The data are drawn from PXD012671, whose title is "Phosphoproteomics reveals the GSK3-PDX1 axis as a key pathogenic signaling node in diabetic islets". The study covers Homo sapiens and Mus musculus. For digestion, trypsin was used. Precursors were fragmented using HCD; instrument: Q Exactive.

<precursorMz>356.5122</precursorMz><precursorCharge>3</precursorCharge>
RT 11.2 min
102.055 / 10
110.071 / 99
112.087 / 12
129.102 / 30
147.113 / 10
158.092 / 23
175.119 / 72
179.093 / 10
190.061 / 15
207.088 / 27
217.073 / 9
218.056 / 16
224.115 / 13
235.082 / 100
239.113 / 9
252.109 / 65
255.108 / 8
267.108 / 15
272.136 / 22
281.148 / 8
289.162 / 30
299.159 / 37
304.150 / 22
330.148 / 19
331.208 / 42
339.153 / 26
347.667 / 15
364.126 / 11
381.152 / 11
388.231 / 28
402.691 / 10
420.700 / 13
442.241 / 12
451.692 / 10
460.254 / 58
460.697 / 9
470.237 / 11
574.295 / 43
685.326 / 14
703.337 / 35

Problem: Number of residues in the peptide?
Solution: Its length is 9 residues.

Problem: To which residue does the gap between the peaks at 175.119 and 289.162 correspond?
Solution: Delta = 114.043; match: asparagine (N) (residue mass 114.043).

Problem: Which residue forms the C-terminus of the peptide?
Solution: Residue: arginine (R).

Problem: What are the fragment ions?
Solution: y1 at 175.12 | y2 at 289.16 | y3 at 388.23 | y5 at 574.30 | y6 at 703.34 | y7++ at 420.70 | y1-NH3 at 158.09 | y2-NH3 at 272.14 | y6-H2O at 685.33 | internal NHE at 381.15 | Imm-E at 102.06 | Imm-H at 110.07 | Imm-R-NH3 at 112.09

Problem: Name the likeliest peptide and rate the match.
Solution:
* INHEGEVNR (0.99)

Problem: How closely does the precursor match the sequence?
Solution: Since the calculated m/z is 356.5125, the error works out to -0.7 ppm.